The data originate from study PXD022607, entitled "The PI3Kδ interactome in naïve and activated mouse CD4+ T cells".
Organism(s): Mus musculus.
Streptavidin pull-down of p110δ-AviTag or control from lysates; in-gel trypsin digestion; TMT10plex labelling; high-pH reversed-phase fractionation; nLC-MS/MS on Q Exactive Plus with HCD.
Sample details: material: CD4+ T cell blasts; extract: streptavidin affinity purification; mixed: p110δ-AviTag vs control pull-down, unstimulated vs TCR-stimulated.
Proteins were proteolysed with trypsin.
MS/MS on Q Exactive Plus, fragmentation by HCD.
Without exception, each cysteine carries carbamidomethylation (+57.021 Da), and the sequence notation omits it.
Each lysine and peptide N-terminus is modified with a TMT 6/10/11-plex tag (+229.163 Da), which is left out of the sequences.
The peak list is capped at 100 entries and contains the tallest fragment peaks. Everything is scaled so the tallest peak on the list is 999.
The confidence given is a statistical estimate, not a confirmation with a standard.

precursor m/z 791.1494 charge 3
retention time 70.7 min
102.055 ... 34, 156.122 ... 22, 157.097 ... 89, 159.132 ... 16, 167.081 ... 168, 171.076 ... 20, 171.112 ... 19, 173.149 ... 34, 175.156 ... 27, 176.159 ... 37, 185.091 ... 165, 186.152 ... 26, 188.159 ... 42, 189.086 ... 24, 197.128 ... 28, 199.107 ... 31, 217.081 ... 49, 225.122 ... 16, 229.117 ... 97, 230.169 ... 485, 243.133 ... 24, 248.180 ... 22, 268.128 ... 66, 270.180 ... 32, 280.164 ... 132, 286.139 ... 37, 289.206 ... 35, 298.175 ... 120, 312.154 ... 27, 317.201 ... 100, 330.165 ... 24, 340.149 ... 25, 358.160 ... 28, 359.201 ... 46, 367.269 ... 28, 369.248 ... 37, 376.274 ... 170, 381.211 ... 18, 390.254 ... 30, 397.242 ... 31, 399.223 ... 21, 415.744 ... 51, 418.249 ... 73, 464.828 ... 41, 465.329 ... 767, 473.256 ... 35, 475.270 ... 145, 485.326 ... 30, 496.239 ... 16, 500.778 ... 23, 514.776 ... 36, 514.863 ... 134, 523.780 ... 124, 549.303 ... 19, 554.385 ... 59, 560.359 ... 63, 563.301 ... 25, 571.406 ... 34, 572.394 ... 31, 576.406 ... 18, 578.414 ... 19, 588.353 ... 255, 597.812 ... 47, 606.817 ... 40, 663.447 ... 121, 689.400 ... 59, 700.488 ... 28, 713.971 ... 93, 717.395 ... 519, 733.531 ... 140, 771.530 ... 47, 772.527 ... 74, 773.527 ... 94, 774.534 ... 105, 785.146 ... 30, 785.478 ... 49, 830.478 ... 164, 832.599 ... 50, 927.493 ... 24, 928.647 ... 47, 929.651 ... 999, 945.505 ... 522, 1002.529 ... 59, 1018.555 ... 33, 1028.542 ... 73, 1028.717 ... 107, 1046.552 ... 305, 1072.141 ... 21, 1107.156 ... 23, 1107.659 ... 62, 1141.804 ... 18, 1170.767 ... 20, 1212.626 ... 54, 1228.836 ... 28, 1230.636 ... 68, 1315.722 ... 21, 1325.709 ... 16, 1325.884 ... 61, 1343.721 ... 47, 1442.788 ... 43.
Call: STGLELDTPSLVPVKK (very high)
Mods: only the fixed ones; Calculated mass: 2370.4342 Da; Precursor error: -3.3 ppm; Explained intensity: 83%; Cleavages seen: 15 of 15; Measured neutral mass: 2370.426 Da
Peak annotations: E immonium (102.055); PS-CO internal (157.097); PS-H2O internal (167.081); GL internal (171.112); PS internal (185.091); DT-CO internal (189.086); VP internal (197.128); TP internal (199.107); DT internal (217.081); LE-H2O internal (225.122); LD internal (229.117); intact tag (230.169); LE internal (243.133); TPS-H2O internal (268.128); PSL-H2O internal (280.164); TPS internal (286.139); a1 (289.206); PSL internal (298.175); LDT-H2O internal (312.154); b1 (317.201); LDT internal (330.165); ELD-H2O internal (340.149); ELD internal (358.160); y2 2+ (367.269); y1 (376.274); a2 (390.254); PSLV internal (397.242); TPSL internal (399.223); b2 (418.249); y4 2+ (465.329); b3 (475.270); y5 2+ (514.863); PVK internal (554.385); a4 (560.359); y6 2+ (571.406); b4 (588.353); y8 2+ (663.447); a5 (689.400); y9 2+ (713.971); b5 (717.395); y2 (733.531); prec-H2O 3+ (785.146); prec-NH3 3+ (785.478); b6 (830.478); y3 (832.599); b7-H2O (927.493); y4 (929.651); b7 (945.505); a8 (1018.555); b8-H2O (1028.542); y5 (1028.717); b8 (1046.552); y6 (1141.804); b10-H2O (1212.626); y7 (1228.836); b10 (1230.636); a11 (1315.722); b11-H2O (1325.709); y8 (1325.884); b11 (1343.721); b12 (1442.788)